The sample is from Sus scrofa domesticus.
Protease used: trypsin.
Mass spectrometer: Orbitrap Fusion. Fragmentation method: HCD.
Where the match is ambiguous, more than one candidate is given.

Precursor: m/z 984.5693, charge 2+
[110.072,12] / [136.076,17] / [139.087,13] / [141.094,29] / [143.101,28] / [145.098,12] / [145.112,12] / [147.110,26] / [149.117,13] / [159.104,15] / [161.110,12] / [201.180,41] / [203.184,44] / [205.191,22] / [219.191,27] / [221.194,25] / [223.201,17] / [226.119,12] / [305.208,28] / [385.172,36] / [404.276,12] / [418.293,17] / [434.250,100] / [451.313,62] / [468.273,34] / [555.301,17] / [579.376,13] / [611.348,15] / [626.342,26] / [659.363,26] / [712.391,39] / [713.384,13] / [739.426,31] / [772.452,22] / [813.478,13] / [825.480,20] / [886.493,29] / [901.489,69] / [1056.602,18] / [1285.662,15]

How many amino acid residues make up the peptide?
13 residues.

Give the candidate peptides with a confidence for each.
- (+304.21)-YSALFLGVAYGAK(+304.21)	high

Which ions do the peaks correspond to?
451.313: y(1), 579.376: y(3), 813.478: y(5), 468.273: b(1), 555.301: b(2), 626.342: b(3), 739.426: b(4), 886.493: b(5), 1056.602: b(7), 136.076: imm Y

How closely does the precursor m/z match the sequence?
From the calculated m/z, 984.5744, an error of -5.1 ppm follows.

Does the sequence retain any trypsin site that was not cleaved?
Missed cleavages: none.